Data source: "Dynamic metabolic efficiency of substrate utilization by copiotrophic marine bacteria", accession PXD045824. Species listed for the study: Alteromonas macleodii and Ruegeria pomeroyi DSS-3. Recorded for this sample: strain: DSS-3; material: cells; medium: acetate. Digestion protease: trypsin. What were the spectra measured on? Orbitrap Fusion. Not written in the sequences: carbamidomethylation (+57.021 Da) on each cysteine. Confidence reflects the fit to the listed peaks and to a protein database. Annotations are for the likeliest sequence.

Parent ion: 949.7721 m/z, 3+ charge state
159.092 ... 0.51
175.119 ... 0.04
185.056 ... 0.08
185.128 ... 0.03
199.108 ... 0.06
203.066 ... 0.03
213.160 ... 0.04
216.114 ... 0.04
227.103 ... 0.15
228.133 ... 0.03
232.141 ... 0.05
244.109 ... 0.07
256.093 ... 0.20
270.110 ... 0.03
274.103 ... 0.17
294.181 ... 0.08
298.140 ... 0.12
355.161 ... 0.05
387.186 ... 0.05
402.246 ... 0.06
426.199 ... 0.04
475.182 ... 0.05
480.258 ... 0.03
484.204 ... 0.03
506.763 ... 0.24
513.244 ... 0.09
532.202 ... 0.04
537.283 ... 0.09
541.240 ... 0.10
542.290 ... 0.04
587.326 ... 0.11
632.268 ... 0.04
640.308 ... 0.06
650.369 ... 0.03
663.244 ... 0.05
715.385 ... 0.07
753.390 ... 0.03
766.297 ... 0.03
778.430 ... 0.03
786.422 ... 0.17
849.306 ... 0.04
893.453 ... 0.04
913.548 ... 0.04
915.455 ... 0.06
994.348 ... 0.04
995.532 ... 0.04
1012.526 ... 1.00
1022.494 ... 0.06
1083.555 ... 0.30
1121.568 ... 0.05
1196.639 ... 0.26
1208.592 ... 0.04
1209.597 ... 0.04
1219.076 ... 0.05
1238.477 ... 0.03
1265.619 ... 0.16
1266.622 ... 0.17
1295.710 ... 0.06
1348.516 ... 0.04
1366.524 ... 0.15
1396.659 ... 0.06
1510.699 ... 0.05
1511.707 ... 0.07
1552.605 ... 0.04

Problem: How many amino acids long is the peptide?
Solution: Residues: 27.

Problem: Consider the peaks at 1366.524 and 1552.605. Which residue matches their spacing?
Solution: The residue mass of tryptophan (W) is 186.079, which matches the gap of 186.081.

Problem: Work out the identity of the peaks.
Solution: 175.119 (y1); 232.141 (y2); 402.246 (y4); 587.326 (y6); 715.385 (y7); 786.422 (y8); 1012.526 (y10); 506.763 (y10 2+); 1083.555 (y11); 1196.639 (y12); 1295.710 (y13); 663.244 (b6); 849.306 (b8); 1238.477 (b11); 1366.524 (b13); 1552.605 (b14); 1348.516 (b13-H2O); 185.128 (internal-LA); 199.108 (internal-PE-CO); 213.160 (internal-VL); 216.114 (internal-GW-CO); 227.103 (internal-PE); 228.133 (internal-GLG); 244.109 (internal-GW); 270.110 (internal-GPD); 298.140 (internal-PEA); 355.161 (internal-PEAG); 426.199 (internal-PEAQ); 475.182 (internal-PDFD); 541.240 (internal-PEAGW); 640.308 (internal-PEAGWV); 159.092 (Imm-W)

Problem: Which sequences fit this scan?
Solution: DMGPDFDAYPEAGWVLAPEAQGQGLGR
Estimated confidence: high, 99%

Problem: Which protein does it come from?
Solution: Acetyltransferase, GNAT family (SPO2273, Q5LR58, Ruegeria pomeroyi), residues 90 to 116.

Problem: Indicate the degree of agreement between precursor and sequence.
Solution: The computed m/z is 949.7729; the error is therefore -0.9 ppm.

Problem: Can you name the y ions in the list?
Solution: y1, y2, y4, y6, y7, y8, y10, y11, y12 and y13.